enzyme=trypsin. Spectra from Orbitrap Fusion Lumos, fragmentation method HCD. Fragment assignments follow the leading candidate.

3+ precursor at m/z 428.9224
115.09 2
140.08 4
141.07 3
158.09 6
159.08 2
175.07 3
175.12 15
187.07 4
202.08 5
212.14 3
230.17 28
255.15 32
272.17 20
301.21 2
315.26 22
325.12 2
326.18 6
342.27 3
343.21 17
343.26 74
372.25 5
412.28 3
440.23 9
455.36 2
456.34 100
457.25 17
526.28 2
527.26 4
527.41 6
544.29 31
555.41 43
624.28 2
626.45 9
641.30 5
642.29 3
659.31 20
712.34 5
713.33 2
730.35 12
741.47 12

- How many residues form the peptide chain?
  Residues: 10.

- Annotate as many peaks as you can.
  175.12: y1, 272.17: y2, 343.21: y3, 457.25: y4, 544.29: y5, 659.31: y6, 730.35: y7, 343.26: b1, 456.34: b2, 555.41: b3, 626.45: b4, 741.47: b5, 158.09: y1-NH3, 255.15: y2-NH3, 326.18: y3-NH3, 440.23: y4-NH3, 526.28: y5-H2O, 527.26: y5-NH3, 641.30: y6-H2O, 642.29: y6-NH3, 712.34: y7-H2O, 713.33: y7-NH3, 315.26: a1, 527.41: a3, 159.08: AD-CO internal, 187.07: AD internal, 202.08: SN internal, 230.17: whole tag

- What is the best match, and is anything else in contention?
  1) [+229.1629]-LIVADSNAPR, very high, 99%

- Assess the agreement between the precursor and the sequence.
  Error in ppm: +4.1 (calculated m/z 428.9206).

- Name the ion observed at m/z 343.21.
  Peak at m/z 343.21, assigned y3: the last 3 residues (APR), charge 1+.

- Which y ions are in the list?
  y1, y2, y3, y4, y5, y6 and y7.